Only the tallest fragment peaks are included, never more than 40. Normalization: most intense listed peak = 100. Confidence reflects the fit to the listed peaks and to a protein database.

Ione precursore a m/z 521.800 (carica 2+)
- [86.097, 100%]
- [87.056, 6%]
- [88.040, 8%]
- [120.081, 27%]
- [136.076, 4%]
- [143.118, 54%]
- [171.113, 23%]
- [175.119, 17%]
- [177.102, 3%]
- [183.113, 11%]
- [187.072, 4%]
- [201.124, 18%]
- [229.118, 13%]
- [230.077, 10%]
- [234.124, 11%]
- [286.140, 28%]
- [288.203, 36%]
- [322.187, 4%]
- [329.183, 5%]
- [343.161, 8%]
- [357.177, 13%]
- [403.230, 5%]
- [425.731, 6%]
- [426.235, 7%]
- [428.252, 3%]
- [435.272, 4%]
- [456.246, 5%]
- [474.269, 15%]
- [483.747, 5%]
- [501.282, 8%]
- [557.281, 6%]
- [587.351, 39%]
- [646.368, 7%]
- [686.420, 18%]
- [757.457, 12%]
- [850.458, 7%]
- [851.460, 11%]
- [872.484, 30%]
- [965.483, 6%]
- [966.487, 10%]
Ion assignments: 175.119 is y1 +R, 288.203 is y2 +L, 587.351 is y5 +DLA, 686.420 is y6 +V, 872.484 is y7 +E[Carbamidomethyl], 171.113 is b2 +GL, 357.177 is b3 +E[Carbamidomethyl], 456.246 is b4 +V, 143.118 is a2, 329.183 is a3, 428.252 is a4, 201.124 is int. DL-CO, 229.118 is int. DL, 286.140 is int. E[Carbamidomethyl]V, 86.097 is L/I immonium, 88.040 is D immonium
Sequence: GLE[Carbamidomethyl]VDLALR
ID confidence: 0.90
Next best: none
Modifications: carbamidomethylation on E3 | Formula: C45H79N13O15 | Calculated mass: 1041.5819 Da | Share of listed intensity explained: 68% | Bond coverage: 5 of 8 | Measured neutral mass: 1041.585 Da | Residues whose order the peaks leave open: G1-L2, D5-A7

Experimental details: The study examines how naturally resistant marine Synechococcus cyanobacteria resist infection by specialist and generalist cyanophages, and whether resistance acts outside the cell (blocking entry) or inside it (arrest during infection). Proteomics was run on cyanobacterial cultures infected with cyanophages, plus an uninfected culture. Recorded for this sample: organism: Synechococcus; treatment: cyanophage infection. Cleavage enzyme: trypsin. Mass spectrometer: Q Exactive. Fragmentation method: HCD.